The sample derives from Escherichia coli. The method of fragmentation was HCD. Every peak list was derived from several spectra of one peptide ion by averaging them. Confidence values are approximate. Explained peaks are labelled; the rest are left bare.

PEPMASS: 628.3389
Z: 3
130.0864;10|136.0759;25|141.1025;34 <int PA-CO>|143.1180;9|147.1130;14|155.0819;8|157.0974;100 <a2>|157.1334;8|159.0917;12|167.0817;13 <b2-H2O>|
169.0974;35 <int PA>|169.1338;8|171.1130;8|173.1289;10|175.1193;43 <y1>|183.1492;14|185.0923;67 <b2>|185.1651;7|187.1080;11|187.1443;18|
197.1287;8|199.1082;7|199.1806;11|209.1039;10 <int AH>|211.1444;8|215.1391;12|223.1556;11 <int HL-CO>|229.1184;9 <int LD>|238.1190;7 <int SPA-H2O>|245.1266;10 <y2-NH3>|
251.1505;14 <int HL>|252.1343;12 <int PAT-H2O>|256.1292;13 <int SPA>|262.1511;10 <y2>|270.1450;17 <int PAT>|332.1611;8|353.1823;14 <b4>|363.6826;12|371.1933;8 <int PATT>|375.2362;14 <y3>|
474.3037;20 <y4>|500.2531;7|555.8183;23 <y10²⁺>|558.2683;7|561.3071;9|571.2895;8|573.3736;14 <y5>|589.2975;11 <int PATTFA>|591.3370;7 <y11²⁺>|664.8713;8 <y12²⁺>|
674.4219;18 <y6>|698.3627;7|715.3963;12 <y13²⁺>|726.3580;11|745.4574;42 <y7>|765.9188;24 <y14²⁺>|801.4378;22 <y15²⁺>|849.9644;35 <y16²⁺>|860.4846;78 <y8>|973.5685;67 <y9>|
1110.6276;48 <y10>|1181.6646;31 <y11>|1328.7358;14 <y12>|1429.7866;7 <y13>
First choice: PSPATTFAHLDATVVLSR
Posterior probability: 99%
Mods: none
Chemical formula: C84H135N23O26
Backbone bonds with an ion: 16 of 17